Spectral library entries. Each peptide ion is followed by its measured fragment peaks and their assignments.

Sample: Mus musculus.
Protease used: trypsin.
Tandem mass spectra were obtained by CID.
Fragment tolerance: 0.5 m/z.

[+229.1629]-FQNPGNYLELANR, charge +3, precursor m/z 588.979
269.06,6
272.09,6 [y2-NH3]
289.19,30 [y2]
290.14,6
358.65,12 [y6++ or b4++]
360.08,38 [y3]
361.09,10 [y3 M+1]
376.26,6
387.09,12
439.80,13 [y7++]
444.38,21 [b6++]
473.18,35 [y4]
474.18,11 [y4 M+1]
476.37,14
505.08,5 [b2]
525.60,100 [b7++ or y9++]
526.28,85
527.12,12
540.65,10
545.18,5
549.54,5
554.11,13
556.40,14
558.60,24
559.81,16
561.35,6
563.17,60
564.15,6
565.02,7
565.90,8
568.64,41
571.51,54
573.57,28 [y10++ or b8-H2O++]
574.31,31
575.38,6
576.46,14
577.70,35
580.31,28
582.20,45 [b8++]
583.22,55 [precursor-H2O+++]
584.86,5
599.18,8
602.18,61 [y5]
603.17,17 [y5 M+1]
619.15,31 [b3]
620.32,13 [b3 M+1]
632.04,7
638.38,19
646.82,81 [b9++]
650.22,10
655.24,5
660.36,6
695.15,9 [y12++]
703.55,81 [b10++]
715.21,29 [y6]
716.29,13
739.04,92 [b11++]
795.97,7 [b12++]
878.19,14 [y7]
879.27,7 [y7 M+1]
887.15,9 [b6]
888.16,7
1050.15,10
1051.29,9
Estimated confidence: firm

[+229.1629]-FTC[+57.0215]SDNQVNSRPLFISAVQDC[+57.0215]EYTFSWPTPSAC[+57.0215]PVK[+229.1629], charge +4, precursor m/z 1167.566
376.22,4 [y1]
494.34,11 [y7++]
572.11,10 [y3]
573.09,5 [y3 M+1]
584.58,4
593.32,28 [y9++]
594.23,6
686.61,12 [y10++]
729.92,5 [y11++]
732.22,8 [y4]
770.05,9 [b11++]
803.17,5
875.16,5
876.02,4
948.93,4
987.30,10 [y7]
988.41,18
1005.43,33 [b15++]
1006.83,5
1015.53,12
1022.06,6
1059.46,6
1064.01,4
1065.05,60
1084.33,7
1088.30,5 [y8]
1094.02,7
1098.17,5
1099.43,5
1100.46,7
1133.32,7
1134.06,14 [b18++]
1134.91,8
1147.07,7
1150.40,9
1156.16,20
1185.45,40 [y9]
1186.75,74
1188.42,10 [b19-H2O++]
1198.10,5
1222.42,5
1255.00,5 [b20++]
1307.42,7
1336.70,4
1366.77,7
1401.21,5
1432.12,6
1459.46,4
1481.76,12
1482.69,6
1523.38,4
1532.48,7
1533.25,5
1606.17,21
1640.19,18 [b26-NH3++ or b26-H2O++]
1640.99,12
1641.84,5
1648.89,7 [b26++]
1649.84,22
1734.22,4
1742.80,100
1744.35,5
1841.42,20
1842.19,17
Estimated confidence: firm

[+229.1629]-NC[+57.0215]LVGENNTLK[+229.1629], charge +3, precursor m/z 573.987
344.02,2
358.90,1
376.36,26 [y1]
377.35,2 [y1 M+1]
400.85,3 [y5-H2O++]
409.81,2 [y5++]
451.71,1
461.23,1
474.44,1
488.61,2
489.37,18 [y2]
490.33,2 [y2 M+1]
494.16,3
502.85,4 [y7++]
508.78,2 [b7++]
521.35,1
524.93,1
538.87,10
542.20,5
546.91,1
547.82,3
551.86,4
553.17,5
556.29,6
557.81,1
558.80,3
559.74,2
560.92,1
562.35,32
565.46,17 [b8++]
568.10,100 [precursor-H2O+++]
569.42,1
590.31,4 [y3]
607.64,8
615.51,1
616.42,43 [b9++]
650.53,1
655.10,2
663.84,28 [b10-H2O++]
672.92,18 [b10++]
688.94,1
704.44,2
716.44,6 [b4]
773.19,1
902.33,3 [b6]
1016.39,1
Estimated confidence: firm